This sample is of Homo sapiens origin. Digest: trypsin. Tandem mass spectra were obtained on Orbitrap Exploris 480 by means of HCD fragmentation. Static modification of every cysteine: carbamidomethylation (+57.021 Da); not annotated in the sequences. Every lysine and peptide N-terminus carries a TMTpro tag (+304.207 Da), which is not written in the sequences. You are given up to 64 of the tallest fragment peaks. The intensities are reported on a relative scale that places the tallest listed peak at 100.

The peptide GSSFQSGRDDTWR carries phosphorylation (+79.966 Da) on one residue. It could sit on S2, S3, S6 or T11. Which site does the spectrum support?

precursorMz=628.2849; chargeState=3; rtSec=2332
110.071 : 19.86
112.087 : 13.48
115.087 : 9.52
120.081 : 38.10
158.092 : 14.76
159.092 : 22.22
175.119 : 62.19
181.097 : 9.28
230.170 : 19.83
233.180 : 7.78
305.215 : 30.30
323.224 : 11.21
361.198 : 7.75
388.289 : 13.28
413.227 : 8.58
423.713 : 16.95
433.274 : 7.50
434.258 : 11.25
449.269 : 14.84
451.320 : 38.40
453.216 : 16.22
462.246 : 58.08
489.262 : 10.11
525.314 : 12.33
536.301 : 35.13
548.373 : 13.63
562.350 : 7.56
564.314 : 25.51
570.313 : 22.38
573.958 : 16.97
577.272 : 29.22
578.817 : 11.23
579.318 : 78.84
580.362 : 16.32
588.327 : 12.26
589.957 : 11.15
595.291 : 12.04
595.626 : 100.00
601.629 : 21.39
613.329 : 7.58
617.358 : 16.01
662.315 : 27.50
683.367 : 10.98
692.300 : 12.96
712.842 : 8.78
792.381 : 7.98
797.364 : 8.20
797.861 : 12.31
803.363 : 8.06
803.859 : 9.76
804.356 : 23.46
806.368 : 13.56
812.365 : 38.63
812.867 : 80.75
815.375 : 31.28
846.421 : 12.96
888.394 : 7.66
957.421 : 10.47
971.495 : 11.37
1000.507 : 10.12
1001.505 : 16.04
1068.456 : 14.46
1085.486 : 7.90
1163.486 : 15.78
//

The peptide is GSSFQS[Phospho]GRDDTWR, with the modification on S6. A modification at S6 accounts for b3 at 536.301 and b4 at 683.367, whereas one at S3 does not. b2 at 449.269, b3 at 536.301 and b4 at 683.367 will fit S6 but will not fit S2. The ion evidence from y7++ at 453.216, y3 at 462.246 and y4 at 577.272 matches a modified S6 and not a modification on T11.

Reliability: 0.99
Peaks accounted for:
R-NH3 immonium: 112.087
F immonium: 120.081
y1-NH3: 158.092
W immonium: 159.092
y1: 175.119
cleaved tag: 305.215
y2: 361.198
b2: 449.269
y7++: 453.216
y3: 462.246
b3: 536.301
y4: 577.272
p-H3PO4+++: 595.626
b10-H3PO4++: 662.315
b4: 683.367
y5: 692.300
b11-H3PO4++: 712.842
y7-NH3: 888.394